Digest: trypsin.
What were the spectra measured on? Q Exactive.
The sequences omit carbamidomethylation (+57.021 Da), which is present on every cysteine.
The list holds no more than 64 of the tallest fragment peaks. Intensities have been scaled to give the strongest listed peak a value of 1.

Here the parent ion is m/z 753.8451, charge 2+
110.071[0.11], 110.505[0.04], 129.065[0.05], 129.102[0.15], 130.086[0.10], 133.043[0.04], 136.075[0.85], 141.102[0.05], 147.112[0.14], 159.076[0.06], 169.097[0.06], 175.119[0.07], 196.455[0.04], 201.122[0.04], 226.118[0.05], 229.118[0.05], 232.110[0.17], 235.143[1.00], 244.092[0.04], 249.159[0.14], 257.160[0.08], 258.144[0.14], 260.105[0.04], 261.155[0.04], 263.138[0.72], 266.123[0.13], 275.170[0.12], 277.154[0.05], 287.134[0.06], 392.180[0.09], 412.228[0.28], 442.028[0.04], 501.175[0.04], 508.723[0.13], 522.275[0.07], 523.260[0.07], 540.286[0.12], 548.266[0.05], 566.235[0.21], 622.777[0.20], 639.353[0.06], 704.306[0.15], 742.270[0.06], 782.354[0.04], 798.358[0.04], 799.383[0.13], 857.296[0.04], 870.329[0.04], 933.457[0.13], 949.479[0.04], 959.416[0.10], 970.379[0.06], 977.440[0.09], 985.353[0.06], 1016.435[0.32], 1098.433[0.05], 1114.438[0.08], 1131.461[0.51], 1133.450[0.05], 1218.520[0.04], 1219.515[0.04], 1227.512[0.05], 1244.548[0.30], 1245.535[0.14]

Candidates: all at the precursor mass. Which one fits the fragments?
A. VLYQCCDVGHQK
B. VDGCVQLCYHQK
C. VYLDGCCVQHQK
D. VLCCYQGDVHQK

(C)
Matched b and y ion counts: 6 for A, 4 for B, 16 for C and 4 for D.

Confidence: 0.99
Peak labels: 235.143 is a2 | 136.075 is immonium Y | 263.138 is b2 | 1131.461 is y9 | 1016.435 is y8 | 1244.548 is y10 | 412.228 is y3 | 566.235 is y9++ | 622.777 is y10++ | 232.110 is CV-CO internal | 129.102 is y1-H2O | 704.306 is y11++ | 147.112 is y1 | 258.144 is y2-NH3 | 249.159 is YL-CO internal | 508.723 is y8++ | 799.383 is y6 | 266.123 is QH internal | 275.170 is y2 | 540.286 is y4 | 110.071 is immonium H | 130.086 is y1-NH3 | 959.416 is y7 | 392.180 is YLD internal | 257.160 is y2-H2O | 1114.438 is y9-NH3 | 523.260 is y4-NH3 | 522.275 is y4-H2O | 639.353 is y5 | 277.154 is YL internal | 229.118 is LD internal | 548.266 is b5 | 1227.512 is y10-NH3 | 133.043 is immonium C(cam) | 260.105 is CV internal | 782.354 is y6-NH3 | 201.122 is LD-CO internal